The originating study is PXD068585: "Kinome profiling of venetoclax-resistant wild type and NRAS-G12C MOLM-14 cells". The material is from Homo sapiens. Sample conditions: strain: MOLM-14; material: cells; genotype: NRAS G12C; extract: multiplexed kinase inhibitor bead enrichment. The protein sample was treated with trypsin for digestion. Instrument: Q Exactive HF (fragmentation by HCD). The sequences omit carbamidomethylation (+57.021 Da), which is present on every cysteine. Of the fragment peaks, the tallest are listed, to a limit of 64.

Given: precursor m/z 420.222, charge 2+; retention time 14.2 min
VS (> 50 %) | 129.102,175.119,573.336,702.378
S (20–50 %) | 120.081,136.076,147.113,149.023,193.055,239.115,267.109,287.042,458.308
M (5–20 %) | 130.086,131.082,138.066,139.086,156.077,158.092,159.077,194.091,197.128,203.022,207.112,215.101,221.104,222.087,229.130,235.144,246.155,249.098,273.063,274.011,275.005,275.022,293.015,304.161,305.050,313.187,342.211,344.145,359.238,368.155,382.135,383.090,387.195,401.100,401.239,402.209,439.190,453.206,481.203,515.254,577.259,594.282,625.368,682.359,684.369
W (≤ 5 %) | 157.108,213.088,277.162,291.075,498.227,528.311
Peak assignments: 175.119 [y1 +R]; 246.155 [y2 +A]; 359.238 [y3 +I]; 458.308 [y4 +V]; 573.336 [y5 +D]; 702.378 [y6 +E]; 267.109 [b2 +HE]; 382.135 [b3 +D]; 481.203 [b4 +V]; 594.282 [b5 +I]; 157.108 [y1-18]; 158.092 [y1-17]; 229.130 [y2-17]; 342.211 [y3-17]; 684.369 [y6-18]; 249.098 [b2-18]; 239.115 [a2]; 453.206 [a4]; 215.101 [internal DV]; 344.145 [internal EDV]
Rank 1: HEDVIAR
Assignment confidence: near certain
Not ruled out: -
Modified residues: none; Chemical formula: C35H58N12O12; Calculated monoisotopic mass: 838.4297 Da; Source protein: Serine/threonine-protein kinase/endoribonuclease IRE1 (ERN1, O75460); Species: Homo sapiens; Order taken from the database: none